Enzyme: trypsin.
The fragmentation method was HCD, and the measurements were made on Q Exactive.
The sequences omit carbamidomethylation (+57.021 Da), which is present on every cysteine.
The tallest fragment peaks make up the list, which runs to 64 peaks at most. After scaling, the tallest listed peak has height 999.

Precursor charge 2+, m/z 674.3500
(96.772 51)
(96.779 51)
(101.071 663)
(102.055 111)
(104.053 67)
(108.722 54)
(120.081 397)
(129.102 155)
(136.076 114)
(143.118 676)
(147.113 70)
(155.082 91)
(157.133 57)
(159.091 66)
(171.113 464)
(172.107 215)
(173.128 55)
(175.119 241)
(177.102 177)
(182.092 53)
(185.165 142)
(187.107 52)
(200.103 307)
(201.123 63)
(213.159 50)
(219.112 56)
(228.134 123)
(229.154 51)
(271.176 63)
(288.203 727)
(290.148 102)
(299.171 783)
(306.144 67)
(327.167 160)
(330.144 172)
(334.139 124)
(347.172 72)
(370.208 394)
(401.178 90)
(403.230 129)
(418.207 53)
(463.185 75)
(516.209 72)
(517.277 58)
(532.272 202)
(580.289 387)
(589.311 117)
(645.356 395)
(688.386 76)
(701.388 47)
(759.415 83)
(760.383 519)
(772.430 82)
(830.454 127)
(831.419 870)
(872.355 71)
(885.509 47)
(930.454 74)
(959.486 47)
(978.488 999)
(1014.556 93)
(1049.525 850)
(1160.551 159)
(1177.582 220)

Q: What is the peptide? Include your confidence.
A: AVQAFADLEDLR [0.99]

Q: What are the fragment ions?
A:
m/z 175.119: y1
m/z 288.203: y2
m/z 403.230: y3
m/z 532.272: y4
m/z 645.356: y5
m/z 760.383: y6
m/z 831.419: y7
m/z 978.488: y8
m/z 1049.525: y9
m/z 1177.582: y10
m/z 171.113: b2
m/z 299.171: b3
m/z 370.208: b4
m/z 517.277: b5
m/z 1160.551: y10-NH3
m/z 580.289: y10-H2O^2+
m/z 143.118: a2
m/z 271.176: a3
m/z 172.107: int. QA-CO
m/z 200.103: int. QA
m/z 219.112: int. AF
m/z 228.134: int. VQ
m/z 290.148: int. AFA
m/z 334.139: int. FAD
m/z 347.172: int. QAF
m/z 418.207: int. QAFA
m/z 101.071: imm. Q
m/z 102.055: imm. E
m/z 120.081: imm. F

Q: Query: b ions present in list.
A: b2, b3, b4 and b5.

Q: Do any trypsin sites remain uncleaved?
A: There are none.

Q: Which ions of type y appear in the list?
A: y1, y2, y3, y4, y5, y6, y7, y8, y9 and y10.